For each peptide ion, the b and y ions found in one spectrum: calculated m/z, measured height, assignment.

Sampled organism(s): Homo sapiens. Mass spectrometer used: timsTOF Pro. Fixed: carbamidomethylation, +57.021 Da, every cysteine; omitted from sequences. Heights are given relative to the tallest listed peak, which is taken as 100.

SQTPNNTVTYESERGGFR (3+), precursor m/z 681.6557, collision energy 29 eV
• 528.241 = 22.2 b5+
• 642.284 = 34.4 b6+
• 701.341 = 33.3 y12++
• 804.368 = 42.6 b14++
• 815.384 = 38.5 y14++
• 842.400 = 31.1 b8+
• 863.911 = 100.0 y15++

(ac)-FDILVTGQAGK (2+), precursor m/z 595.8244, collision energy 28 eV
• 418.197 = 58.2 b3+
• 460.251 = 69.0 y5+
• 660.367 = 100.0 y7+
• 773.452 = 58.9 y8+
• 886.536 = 46.5 y9+

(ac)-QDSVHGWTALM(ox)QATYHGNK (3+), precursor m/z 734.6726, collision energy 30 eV
• 261.156 = 66.7 y2+
• 318.177 = 59.0 y3+
• 533.243 = 58.3 y9++
• 666.284 = 66.0 b6+
• 675.827 = 76.3 y12++
• 942.920 = 44.9 b16++
• 971.431 = 100.0 b17++
• 1028.453 = 59.0 b18++

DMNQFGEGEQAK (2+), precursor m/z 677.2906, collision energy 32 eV
• 361.118 = 79.2 b3+
• 475.251 = 36.7 y4+
• 489.176 = 94.2 b4+
• 532.273 = 91.7 y5+
• 636.245 = 100.0 b5+
• 661.315 = 90.0 y6+
• 718.337 = 82.5 y7+
• 865.405 = 64.2 y8+
• 993.464 = 71.7 y9+
• 1107.506 = 27.5 y10+

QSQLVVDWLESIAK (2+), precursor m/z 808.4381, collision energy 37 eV
• 331.234 = 57.7 y3+
• 344.156 = 74.9 b3+
• 418.266 = 40.0 y4+
• 457.241 = 57.7 b4+
• 547.309 = 34.3 y5+
• 556.309 = 46.3 b5+
• 655.377 = 61.1 b6+
• 660.393 = 41.7 y6+
• 770.404 = 35.4 b7+
• 846.472 = 42.8 y7+
• 961.499 = 100.0 y8+
• 1060.567 = 22.9 y9+
• 1069.568 = 23.4 b9+
• 1159.636 = 36.6 y10+
• 1272.720 = 14.9 y11+

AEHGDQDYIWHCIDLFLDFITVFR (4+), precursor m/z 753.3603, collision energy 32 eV
• 522.303 = 69.4 y4+
• 635.388 = 100.0 y5+
• 753.280 = 44.1 b7+
• 756.802 = 92.8 b12++
• 782.456 = 85.6 y6+
• 897.483 = 19.8 y7+
• 1114.989 = 82.0 b18++

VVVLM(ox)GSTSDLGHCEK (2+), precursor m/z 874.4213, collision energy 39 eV
• 298.213 = 95.0 b3+
• 411.297 = 35.7 b4+
• 436.186 = 72.9 y3+
• 558.332 = 89.3 b5+
• 573.245 = 46.4 y4+
• 615.353 = 42.1 b6+
• 630.266 = 100.0 y5+
• 702.385 = 42.1 b7+
• 743.350 = 39.3 y6+
• 858.377 = 40.0 y7+
• 945.409 = 32.2 y8+
• 1005.492 = 45.0 b10+
• 1046.457 = 17.9 y9+
• 1133.489 = 30.0 y10+
• 1190.511 = 45.7 y11+
• 1337.546 = 33.6 y12+
• 1450.630 = 16.4 y13+

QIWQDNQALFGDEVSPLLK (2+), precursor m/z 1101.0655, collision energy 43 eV
• 428.229 = 66.1 b3+
• 470.334 = 57.3 y4+
• 556.288 = 57.3 b4+
• 557.366 = 57.3 y5+
• 656.434 = 79.8 y6+
• 671.315 = 23.4 b5+
• 785.358 = 77.4 b6+
• 785.477 = 100.0 y7+
• 957.525 = 44.4 y9+
• 1104.594 = 44.4 y10+
• 1217.678 = 58.9 y11+
• 1244.606 = 55.7 b10+
• 1288.715 = 55.7 y12+
• 1416.773 = 57.3 y13+

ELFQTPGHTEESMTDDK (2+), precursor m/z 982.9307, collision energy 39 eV
• 390.202 = 10.9 b3+
• 619.309 = 92.4 b5+
• 696.287 = 65.2 y6+
• 910.442 = 9.8 b8+
• 1055.420 = 100.0 y9+
• 1192.479 = 63.0 y10+
• 1346.553 = 56.5 y12+

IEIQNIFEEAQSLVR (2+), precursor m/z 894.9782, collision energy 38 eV
• 243.134 = 77.1 b2+
• 274.187 = 92.2 y2+
• 356.218 = 82.5 b3+
• 387.271 = 100.0 y3+
• 474.303 = 81.3 y4+
• 484.277 = 87.4 b4+
• 598.320 = 60.8 b5+
• 602.362 = 36.1 y5+
• 673.399 = 98.8 y6+
• 711.404 = 73.5 b6+
• 802.442 = 41.6 y7+
• 858.472 = 13.3 b7+
• 931.484 = 45.8 y8+
• 987.515 = 18.7 b8+
• 1078.553 = 39.8 y9+
• 1191.637 = 61.4 y10+
• 1305.680 = 36.7 y11+
• 1433.738 = 42.8 y12+

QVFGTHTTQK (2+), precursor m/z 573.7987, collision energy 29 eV
• 228.134 = 54.8 b2+
• 375.203 = 100.0 b3+
• 376.219 = 87.0 y3+
• 477.267 = 67.8 y4+
• 614.326 = 77.4 y5+
• 715.373 = 37.7 y6+
• 771.378 = 24.7 b7+
• 772.395 = 69.9 y7+
• 919.463 = 54.8 y8+
• 1018.532 = 32.2 y9+

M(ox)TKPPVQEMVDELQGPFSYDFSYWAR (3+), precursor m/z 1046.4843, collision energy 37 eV
• 597.764 = 95.8 y9++
• 670.359 = 92.5 b6+
• 682.331 = 57.5 y5+
• 701.323 = 65.0 b12++
• 719.825 = 69.2 y11++
• 748.336 = 65.8 y12++
• 812.365 = 87.5 y13++
• 821.894 = 100.0 b14++
• 829.399 = 45.0 y6+
• 1015.982 = 94.2 b18++
• 1228.561 = 44.2 b21++
• 1438.643 = 90.8 y11+

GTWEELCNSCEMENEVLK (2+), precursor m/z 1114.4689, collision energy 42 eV
• 260.197 = 32.8 y2+
• 345.156 = 32.8 b3+
• 474.198 = 84.1 b4+
• 488.308 = 54.3 y4+
• 602.351 = 63.1 y5+
• 603.241 = 50.8 b5+
• 716.325 = 30.2 b6+
• 731.393 = 30.2 y6+
• 862.434 = 49.2 y7+
• 876.356 = 39.5 b7+
• 990.399 = 44.1 b8+
• 991.477 = 42.0 y8+
• 1077.431 = 43.6 b9+
• 1151.507 = 45.6 y9+
• 1237.461 = 27.2 b10+
• 1238.539 = 4.6 y10+
• 1626.587 = 100.0 b13+

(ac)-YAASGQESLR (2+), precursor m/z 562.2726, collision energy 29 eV
• 288.203 = 82.2 y2+
• 375.235 = 61.1 y3+
• 504.278 = 100.0 y4+
• 620.267 = 36.3 b6+
• 632.336 = 53.5 y5+
• 689.358 = 47.8 y6+
• 749.310 = 43.9 b7+
• 918.464 = 30.6 y9+